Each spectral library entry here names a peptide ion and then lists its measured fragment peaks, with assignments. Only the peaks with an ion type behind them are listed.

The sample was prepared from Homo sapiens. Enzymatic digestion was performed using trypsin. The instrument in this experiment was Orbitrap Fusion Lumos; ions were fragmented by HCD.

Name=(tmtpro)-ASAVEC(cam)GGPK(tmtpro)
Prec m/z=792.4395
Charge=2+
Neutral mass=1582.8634
| # | M/Z | Height | label |
| :--- | :--- | :--- | :--- |
| 1 | 305.213 | 799 | intact tag |
| 2 | 348.256 | 204 | a(1) |
| 3 | 376.251 | 999 | b(1) |
| 4 | 435.291 | 207 | a(2) |
| 5 | 451.318 | 757 | y(1) |
| 6 | 463.284 | 306 | b(2) |
| 7 | 516.309 | 261 | b(3)-H2O |
| 8 | 534.320 | 335 | b(3) |
| 9 | 548.371 | 968 | y(2) |
| 10 | 605.392 | 512 | y(3) |
| 11 | 633.388 | 814 | b(4) |
| 12 | 662.412 | 779 | y(4) |
| 13 | 762.428 | 384 | b(5) |
| 14 | 822.441 | 750 | y(5) |
| 15 | 922.459 | 569 | b(6) |
| 16 | 951.483 | 675 | y(6) |
| 17 | 979.479 | 387 | b(7) |
| 18 | 1036.498 | 875 | b(8) |
| 19 | 1050.555 | 364 | y(7) |
| 20 | 1208.619 | 655 | y(9) |
$$$$
Estimated probability: 0.99

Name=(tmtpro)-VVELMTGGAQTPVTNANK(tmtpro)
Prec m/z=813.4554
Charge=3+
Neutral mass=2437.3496
| # | M/Z | Height | label |
| :--- | :--- | :--- | :--- |
| 1 | 216.098 | 236 | internal TGG |
| 2 | 298.177 | 128 | internal TPV |
| 3 | 305.215 | 175 | intact tag |
| 4 | 404.284 | 527 | b(1) |
| 5 | 451.320 | 547 | y(1) |
| 6 | 503.352 | 242 | b(2) |
| 7 | 565.363 | 542 | y(2) |
| 8 | 632.394 | 541 | b(3) |
| 9 | 636.399 | 504 | y(3) |
| 10 | 745.479 | 951 | b(4) |
| 11 | 750.442 | 573 | y(4) |
| 12 | 851.491 | 506 | y(5) |
| 13 | 876.520 | 693 | b(5) |
| 14 | 977.564 | 318 | b(6) |
| 15 | 1030.588 | 258 | y(7)-NH3 |
| 16 | 1047.612 | 999 | y(7) |
| 17 | 1091.610 | 216 | b(8) |
| 18 | 1162.645 | 321 | b(9) |
$$$$
Estimated probability: 0.99

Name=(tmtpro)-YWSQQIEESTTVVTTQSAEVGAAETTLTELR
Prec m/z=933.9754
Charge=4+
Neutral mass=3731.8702
| # | M/Z | Height | label |
| :--- | :--- | :--- | :--- |
| 1 | 173.128 | 30 | internal TV-CO |
| 2 | 175.119 | 103 | y(1) |
| 3 | 198.087 | 44 | internal SQ-H2O |
| 4 | 201.087 | 66 | internal AE |
| 5 | 201.123 | 63 | internal TV |
| 6 | 215.139 | 34 | internal TL |
| 7 | 216.098 | 72 | internal SQ |
| 8 | 230.114 | 61 | internal TQ |
| 9 | 241.082 | 49 | internal EE-H2O |
| 10 | 243.134 | 74 | internal IE |
| 11 | 254.114 | 42 | internal AAE-H2O |
| 12 | 257.124 | 43 | internal QQ |
| 13 | 259.093 | 101 | internal EE |
| 14 | 272.124 | 54 | internal AAE |
| 15 | 288.119 | 45 | internal SAE |
| 16 | 288.203 | 203 | y(2) |
| 17 | 300.192 | 29 | internal TVV |
| 18 | 328.114 | 54 | internal EES-H2O |
| 19 | 344.157 | 36 | internal SQQ |
| 20 | 346.125 | 41 | internal EES |
| 21 | 353.182 | 39 | internal QIE-H2O |
| 22 | 371.194 | 80 | internal QIE |
| 23 | 372.177 | 72 | internal IEE |
| 24 | 387.187 | 31 | internal SAEV |
| 25 | 417.246 | 92 | y(3) |
| 26 | 468.279 | 202 | b(1) |
| 27 | 500.235 | 29 | internal QIEE |
| 28 | 518.294 | 233 | y(4) |
| 29 | 631.378 | 146 | y(5) |
| 30 | 654.358 | 290 | b(2) |
| 31 | 723.380 | 70 | b(3)-H2O |
| 32 | 732.426 | 184 | y(6) |
| 33 | 741.390 | 218 | b(3) |
| 34 | 833.473 | 342 | y(7) |
| 35 | 851.437 | 41 | b(4)-H2O |
| 36 | 869.448 | 372 | b(4) |
| 37 | 944.505 | 29 | y(8)-H2O |
| 38 | 962.515 | 381 | y(8) |
| 39 | 969.511 | 29 | a(5) |
| 40 | 997.507 | 604 | b(5) |
| 41 | 1033.552 | 418 | y(9) |
| 42 | 1104.590 | 249 | y(10) |
| 43 | 1110.591 | 387 | b(6) |
| 44 | 1143.600 | 78 | y(11)-H2O |
| 45 | 1161.610 | 999 | y(11) |
| 46 | 1239.634 | 180 | b(7) |
| 47 | 1260.680 | 273 | y(12) |
| 48 | 1368.677 | 137 | b(8) |
| 49 | 1369.678 | 148 | b(8) M+1 |
| 50 | 1389.722 | 150 | y(13) |
| 51 | 1455.709 | 49 | b(9) |
| 52 | 1456.711 | 50 | b(9) M+1 |
| 53 | 1460.758 | 117 | y(14) |
| 54 | 1547.791 | 149 | y(15) |
| 55 | 1639.793 | 32 | b(11)-H2O |
| 56 | 1658.821 | 34 | y(16)-NH3 |
| 57 | 1675.848 | 32 | y(16) |
| 58 | 1877.939 | 35 | y(18) |
| 59 | 1878.949 | 56 | y(18) M+1 |
$$$$
Estimated probability: 0.99

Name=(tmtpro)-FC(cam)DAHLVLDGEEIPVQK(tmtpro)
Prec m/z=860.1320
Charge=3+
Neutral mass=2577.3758
| # | M/Z | Height | label |
| :--- | :--- | :--- | :--- |
| 1 | 110.071 | 195 | imm. H |
| 2 | 169.133 | 79 | internal PV-CO |
| 3 | 197.128 | 33 | internal PV |
| 4 | 305.214 | 47 | intact tag |
| 5 | 316.114 | 24 | internal GEE |
| 6 | 322.187 | 31 | internal AHL |
| 7 | 325.187 | 30 | internal PVQ |
| 8 | 388.253 | 83 | y(4)²⁺ |
| 9 | 431.140 | 22 | internal DGEE |
| 10 | 444.795 | 20 | y(5)²⁺ |
| 11 | 451.320 | 253 | y(1) |
| 12 | 452.283 | 20 | b(1) |
| 13 | 468.222 | 784 | b(5)²⁺ |
| 14 | 524.764 | 481 | b(6)²⁺ |
| 15 | 561.368 | 21 | y(2)-H2O |
| 16 | 562.352 | 80 | y(2)-NH3 |
| 17 | 574.298 | 349 | b(7)²⁺ |
| 18 | 579.379 | 258 | y(2) |
| 19 | 630.840 | 106 | b(8)²⁺ |
| 20 | 678.447 | 74 | y(3) |
| 21 | 688.353 | 170 | b(9)²⁺ |
| 22 | 688.855 | 188 | b(9)²⁺ M+1 |
| 23 | 716.864 | 50 | b(10)²⁺ |
| 24 | 717.365 | 64 | b(10)²⁺ M+1 |
| 25 | 727.340 | 200 | b(3) |
| 26 | 758.476 | 21 | y(4)-NH3 |
| 27 | 770.383 | 21 | a(4) |
| 28 | 775.499 | 999 | y(4) |
| 29 | 781.385 | 149 | b(11)²⁺ |
| 30 | 781.887 | 182 | b(11)²⁺ M+1 |
| 31 | 798.377 | 364 | b(4) |
| 32 | 836.902 | 25 | b(12)-H2O²⁺ |
| 33 | 837.402 | 31 | b(12)-H2O²⁺ M+1 |
| 34 | 845.906 | 221 | b(12)²⁺ |
| 35 | 846.408 | 303 | b(12)²⁺ M+1 |
| 36 | 888.584 | 79 | y(5) |
| 37 | 902.447 | 23 | b(13)²⁺ |
| 38 | 902.950 | 30 | b(13)²⁺ M+1 |
| 39 | 907.441 | 40 | a(5) |
| 40 | 935.436 | 172 | b(5) |
| 41 | 1017.626 | 31 | y(6) |
| 42 | 1048.519 | 98 | b(6) |
| 43 | 1147.587 | 80 | b(7) |
| 44 | 1203.689 | 43 | y(8) |
| 45 | 1260.662 | 20 | b(8) |
| 46 | 1261.676 | 21 | b(8) M+1 |
| 47 | 1318.715 | 24 | y(9) |
| 48 | 1319.718 | 24 | y(9) M+1 |
| 49 | 1431.800 | 31 | y(10) |
| 50 | 1690.804 | 34 | b(12) |
| 51 | 1691.806 | 45 | b(12) M+1 |
$$$$
Estimated probability: 0.99